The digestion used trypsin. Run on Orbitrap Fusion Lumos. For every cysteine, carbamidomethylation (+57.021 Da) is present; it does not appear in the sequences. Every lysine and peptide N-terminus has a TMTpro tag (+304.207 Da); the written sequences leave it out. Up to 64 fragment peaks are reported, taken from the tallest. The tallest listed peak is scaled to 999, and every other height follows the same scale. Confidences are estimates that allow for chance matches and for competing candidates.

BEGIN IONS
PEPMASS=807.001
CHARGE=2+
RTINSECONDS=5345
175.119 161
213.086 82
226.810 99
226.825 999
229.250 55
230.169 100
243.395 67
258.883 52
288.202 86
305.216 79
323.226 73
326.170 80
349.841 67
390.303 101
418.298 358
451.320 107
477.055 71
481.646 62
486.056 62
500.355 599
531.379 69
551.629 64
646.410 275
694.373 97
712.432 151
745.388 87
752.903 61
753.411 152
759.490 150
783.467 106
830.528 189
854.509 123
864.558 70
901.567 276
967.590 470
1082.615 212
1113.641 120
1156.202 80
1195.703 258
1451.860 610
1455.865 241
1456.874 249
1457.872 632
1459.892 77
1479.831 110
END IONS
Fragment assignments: 175.119 -> y1 +R, 500.355 -> y4 +IIV, 712.432 -> y6 +PD, 783.467 -> y7 +A, 854.509 -> y8 +A, 967.590 -> y9 +L, 1082.615 -> y10 +D, 1195.703 -> y11 +L, 418.298 -> b1 +L, 531.379 -> b2 +L, 646.410 -> b3 +D, 759.490 -> b4 +L, 830.528 -> b5 +A, 901.567 -> b6 +A, 1113.641 -> b8 +PD, 390.303 -> a1, 213.086 -> internal-PD, 326.170 -> internal-PDI, 305.216 -> whole tag
Proposed sequence: LLDLAAPDIIVR (confidence 99%)
PTMs: only the fixed ones; Calculated monoisotopic mass: 1611.9884 Da; Backbone bonds with an ion: 8 of 11; Neutral mass: 1611.987 Da